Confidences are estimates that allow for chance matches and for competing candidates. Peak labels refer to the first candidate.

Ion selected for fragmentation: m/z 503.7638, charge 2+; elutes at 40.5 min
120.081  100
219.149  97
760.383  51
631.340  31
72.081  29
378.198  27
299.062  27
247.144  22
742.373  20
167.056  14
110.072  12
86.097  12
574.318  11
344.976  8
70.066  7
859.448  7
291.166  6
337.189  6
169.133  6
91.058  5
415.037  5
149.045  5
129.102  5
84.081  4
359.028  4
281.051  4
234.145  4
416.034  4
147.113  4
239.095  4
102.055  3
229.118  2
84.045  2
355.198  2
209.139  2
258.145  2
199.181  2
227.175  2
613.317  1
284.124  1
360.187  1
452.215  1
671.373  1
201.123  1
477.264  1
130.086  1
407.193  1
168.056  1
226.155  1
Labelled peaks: 70.066 (immonium P), 72.081 (immonium V), 84.045 (immonium E-H2O), 84.081 (immonium K-NH3), 102.055 (immonium E), 120.081 (immonium F), 129.102 (y1-H2O), 130.086 (y1-NH3), 147.113 (y1), 201.123 (int(VE-CO)), 219.149 (a2), 229.118 (int(VE)), 234.145 (y2), 247.144 (b2), 284.124 (int(EGP)), 291.166 (y3), 360.187 (y4-H2O), 378.198 (y4), 477.264 (y5), 574.318 (y6), 631.340 (y7), 742.373 (y8-H2O), 760.383 (y8), 859.448 (y9)
First choice: FVEGPVSGSK
Conf.: confident, 99%
PTMs: none
Molecular formula: C45H71N11O15
Theoretical neutral mass: 1005.5131 Da
Mass error: -0.1 ppm
Matched intensity: 77%
Bonds covered: 9 of 9
Protein match: Uncharacterized protein (CHLRE_11g467617v5, A0A2K3D7G8)
Position in protein: 122-131
Protein's organism: Chlamydomonas reinhardtii
Observed mass: 1005.513 Da
Residues the ladder does not order: none

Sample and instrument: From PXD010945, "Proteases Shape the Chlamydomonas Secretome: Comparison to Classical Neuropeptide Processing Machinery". The biological source of the sample is Chlamydomonas reinhardtii. The sample: material: soluble secretome of mating gametes; extract: SDS-PAGE gel slice, tryptic digest. The sample was digested using trypsin. Acquisition was done on Orbitrap Fusion.